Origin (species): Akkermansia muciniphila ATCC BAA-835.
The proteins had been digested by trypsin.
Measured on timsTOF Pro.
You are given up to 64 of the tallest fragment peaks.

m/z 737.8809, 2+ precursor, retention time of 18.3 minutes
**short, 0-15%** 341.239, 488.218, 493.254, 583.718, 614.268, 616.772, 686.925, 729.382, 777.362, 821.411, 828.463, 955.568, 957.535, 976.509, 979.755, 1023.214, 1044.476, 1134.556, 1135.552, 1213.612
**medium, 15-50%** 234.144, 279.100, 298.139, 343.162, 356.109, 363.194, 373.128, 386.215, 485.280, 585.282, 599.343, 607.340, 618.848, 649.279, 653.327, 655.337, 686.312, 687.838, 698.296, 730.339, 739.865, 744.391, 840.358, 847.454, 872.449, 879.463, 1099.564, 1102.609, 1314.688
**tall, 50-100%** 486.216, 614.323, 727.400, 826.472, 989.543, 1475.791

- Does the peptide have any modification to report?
  None.

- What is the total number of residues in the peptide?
  A total of 12 residues.

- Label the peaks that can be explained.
  y3 +NPR (386.215); y4 +V (485.280); y5 +E (614.323); y6 +I (727.400); y7 +V (826.472); y8 +Y (989.543); y9 +L (1102.609); b3 +DEQ (373.128); b4 +L (486.216); b5 +Y (649.279); y10-17^2+ (607.340); b3-17 (356.109); b6-18 (730.339); p-17^2+ (729.382); internal-EVN (343.162)

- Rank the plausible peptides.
  #1 DEQLYVIEVNPR (99%)

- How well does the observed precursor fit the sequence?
  The mass error is +0.6 ppm, as the calculated m/z is 737.8805.

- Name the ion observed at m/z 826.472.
  For m/z 826.472, the assignment is y7: the last 7 residues (VIEVNPR), charge 1+.

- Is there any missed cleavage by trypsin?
  No missed sites.

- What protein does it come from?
  Carbamoyl phosphate synthase large chain (carB, B2URJ1), residues 825 to 836.